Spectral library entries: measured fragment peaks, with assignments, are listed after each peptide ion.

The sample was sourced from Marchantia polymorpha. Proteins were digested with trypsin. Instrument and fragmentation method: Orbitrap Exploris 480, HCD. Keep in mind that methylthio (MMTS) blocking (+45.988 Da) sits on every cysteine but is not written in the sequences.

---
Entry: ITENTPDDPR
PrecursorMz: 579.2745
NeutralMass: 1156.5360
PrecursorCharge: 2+
mass_to_charge: [272.171,599.277,187.144,814.365,197.128,943.410,129.102,215.138,175.119,1044.457,700.324,147.112,231.097,328.113,345.140,142.122,672.391,326.170,203.102,216.098,255.145,451.291,244.093,327.129,130.086,428.177,303.238,246.181,525.193,446.188,544.286,797.339,213.087,796.355,925.397,913.428,526.177,411.150,189.087,486.771]
relInt: [100,14,13,9,9,8,8,8,6,5,5,5,5,4,4,4,4,3,3,3,3,3,3,3,2,2,2,2,2,2,2,2,2,2,2,2,2,2,2,1]
ion: ["y2","y5","a2","y7","b2-H2O","y8",null,"b2","y1","y9","y6",null,"int(TE)","int(PDD)","int(TEN)",null,null,"b3-H2O","int(TE-CO)","int(NT)","y2-NH3",null,"int(EN)","int(TEN-H2O)",null,"int(NTPD)",null,null,null,"int(TENT)",null,"y7-NH3","int(PD)","y7-H2O","y8-H2O",null,null,null,null,null]
Match confidence: high, 99%

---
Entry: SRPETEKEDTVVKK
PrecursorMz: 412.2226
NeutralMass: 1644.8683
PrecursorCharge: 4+
mass_to_charge: [129.102,711.307,374.275,227.114,470.232,244.140,275.207,147.113,624.276,536.747,700.325,647.309,173.128,578.266,560.278,228.170,130.086,717.352,587.271,553.238,201.123,527.742,573.273,569.262,489.242,183.112,473.343,571.281,199.108,257.197,828.425,479.235,221.624,553.279,240.134,672.334,187.641,442.241,258.181,246.181]
relInt: [100,39,33,32,28,27,26,25,24,24,22,21,20,18,16,15,13,12,12,11,10,8,7,7,7,7,6,6,6,6,5,5,5,5,5,5,4,4,4,4]
ion: ["y1-H2O",null,"y3","b2-NH3","b4","b2","y2","y1",null,"b9²⁺","b6",null,"int(TV-CO)","b10-H2O²⁺",null,"int(VK)","y1-NH3",null,"b10²⁺",null,"int(TV)","b9-H2O²⁺",null,null,null,"int(TV-H2O)","y4","b5",null,"y2-H2O","b7","b8²⁺",null,null,null,"a6","y3²⁺","a4","y2-NH3",null]
Match confidence: high, 99%